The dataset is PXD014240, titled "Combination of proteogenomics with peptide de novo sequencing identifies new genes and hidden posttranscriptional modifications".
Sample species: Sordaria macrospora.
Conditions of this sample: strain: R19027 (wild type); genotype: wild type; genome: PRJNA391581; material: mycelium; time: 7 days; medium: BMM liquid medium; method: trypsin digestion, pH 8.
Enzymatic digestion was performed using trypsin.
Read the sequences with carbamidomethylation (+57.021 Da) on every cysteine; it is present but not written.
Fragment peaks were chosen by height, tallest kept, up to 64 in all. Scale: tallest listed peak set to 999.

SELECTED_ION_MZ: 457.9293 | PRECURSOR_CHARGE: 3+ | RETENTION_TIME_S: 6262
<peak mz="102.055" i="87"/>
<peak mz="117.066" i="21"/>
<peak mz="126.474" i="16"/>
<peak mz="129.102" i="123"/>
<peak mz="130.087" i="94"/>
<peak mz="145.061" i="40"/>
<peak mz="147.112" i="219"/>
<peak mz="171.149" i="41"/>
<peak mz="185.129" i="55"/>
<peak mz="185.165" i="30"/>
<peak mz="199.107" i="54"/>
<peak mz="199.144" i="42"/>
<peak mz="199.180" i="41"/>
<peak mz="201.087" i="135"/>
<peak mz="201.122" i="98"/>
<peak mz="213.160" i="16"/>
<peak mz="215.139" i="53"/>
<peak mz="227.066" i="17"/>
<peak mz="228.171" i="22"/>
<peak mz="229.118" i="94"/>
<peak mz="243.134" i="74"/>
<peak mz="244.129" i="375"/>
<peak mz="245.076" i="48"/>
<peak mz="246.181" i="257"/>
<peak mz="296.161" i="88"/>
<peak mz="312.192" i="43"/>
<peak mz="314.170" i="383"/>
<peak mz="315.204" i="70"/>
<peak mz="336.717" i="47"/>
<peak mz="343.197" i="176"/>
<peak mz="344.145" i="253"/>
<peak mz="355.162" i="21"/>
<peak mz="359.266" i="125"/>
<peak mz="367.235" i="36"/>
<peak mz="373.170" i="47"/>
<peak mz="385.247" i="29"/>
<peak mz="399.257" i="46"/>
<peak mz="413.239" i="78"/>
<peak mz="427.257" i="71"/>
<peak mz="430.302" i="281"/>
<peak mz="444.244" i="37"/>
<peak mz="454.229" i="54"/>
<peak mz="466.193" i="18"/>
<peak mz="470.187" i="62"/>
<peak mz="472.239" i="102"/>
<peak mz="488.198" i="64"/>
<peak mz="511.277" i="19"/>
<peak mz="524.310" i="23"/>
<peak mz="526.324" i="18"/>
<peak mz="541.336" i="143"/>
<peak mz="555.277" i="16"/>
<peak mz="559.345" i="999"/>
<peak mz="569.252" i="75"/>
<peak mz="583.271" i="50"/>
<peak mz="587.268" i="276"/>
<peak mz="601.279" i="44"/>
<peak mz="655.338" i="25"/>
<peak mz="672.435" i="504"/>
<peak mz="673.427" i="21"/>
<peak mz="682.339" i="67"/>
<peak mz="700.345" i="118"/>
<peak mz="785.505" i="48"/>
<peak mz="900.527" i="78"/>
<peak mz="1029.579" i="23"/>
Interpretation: SGVVEDLIEALVK - 99%
Modified residues: none
Theoretical neutral mass: 1370.7657 Da
Precursor error: +0.3 ppm
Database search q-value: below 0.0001
Protein match: ubiquitinyl hydrolase 1 (SMACR_02643, A0A8S9A397)
Order not fixed by the main ion series: S1-G2
Assigned peaks: 102.06 Imm-E, 117.07 a2, 129.10 y1-H2O, 130.09 y1-NH3, 145.06 b2, 147.11 y1, 171.15 int(VV-CO), 185.13 int(AL), 185.17 int(LV-CO), 199.14 int(VV), 201.09 int(EA), 201.12 int(VE-CO), 213.16 int(LV), 215.14 int(IE-CO), 227.07 int(ED-H2O), 228.17 y2-H2O, 229.12 int(VE), 243.13 int(IE), 244.13 b3, 245.08 int(ED), 246.18 y2, 296.16 int(IEA-H2O), 314.17 int(IEA), 315.20 a4, 336.72 y6^2, 343.20 b4, 344.15 int(VED), 359.27 y3, 413.24 int(EALV), 427.26 int(LIEA), 430.30 y4, 444.24 a5, 454.23 b5-H2O, 472.24 b5, 541.34 y5-H2O, 559.35 y5, 569.25 b6-H2O, 587.27 b6, 672.44 y6, 682.34 b7-H2O, 700.35 b7, 785.51 y7, 1029.58 y9